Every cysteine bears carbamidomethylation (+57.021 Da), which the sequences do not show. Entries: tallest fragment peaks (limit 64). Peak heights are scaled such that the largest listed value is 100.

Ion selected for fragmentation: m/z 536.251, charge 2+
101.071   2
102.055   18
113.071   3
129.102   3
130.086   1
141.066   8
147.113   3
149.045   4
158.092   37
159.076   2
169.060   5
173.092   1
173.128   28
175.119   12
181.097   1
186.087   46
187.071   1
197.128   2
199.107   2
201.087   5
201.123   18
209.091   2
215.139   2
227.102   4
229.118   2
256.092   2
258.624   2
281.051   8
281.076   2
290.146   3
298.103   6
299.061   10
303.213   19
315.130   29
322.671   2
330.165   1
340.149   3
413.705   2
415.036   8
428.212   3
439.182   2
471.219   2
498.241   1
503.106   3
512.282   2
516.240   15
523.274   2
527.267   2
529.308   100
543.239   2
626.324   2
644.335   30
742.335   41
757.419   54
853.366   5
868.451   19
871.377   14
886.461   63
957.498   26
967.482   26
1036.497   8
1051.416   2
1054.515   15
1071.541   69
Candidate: TVEPEPEDR
Assignment confidence: 98%
Matched intensity: 24%
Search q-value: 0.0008
Stretches of unproven order: T1-V2, P4-E5, P6-E7
Interpreted peaks: 742.34 y6, 158.09 y1-NH3, 173.13 a2, 102.06 E immonium, 201.12 b2, 516.24 y4, 871.38 y7, 175.12 y1, 853.37 y7-H2O, 290.15 y2, 258.62 y4 2+, 330.17 b3

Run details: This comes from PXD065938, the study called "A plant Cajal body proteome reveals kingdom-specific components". Sample species: Nicotiana benthamiana. Protein digestion was performed with trypsin. The peak lists were processed by MaxQuant, which moves fragments of known charge to their 1+ m/z.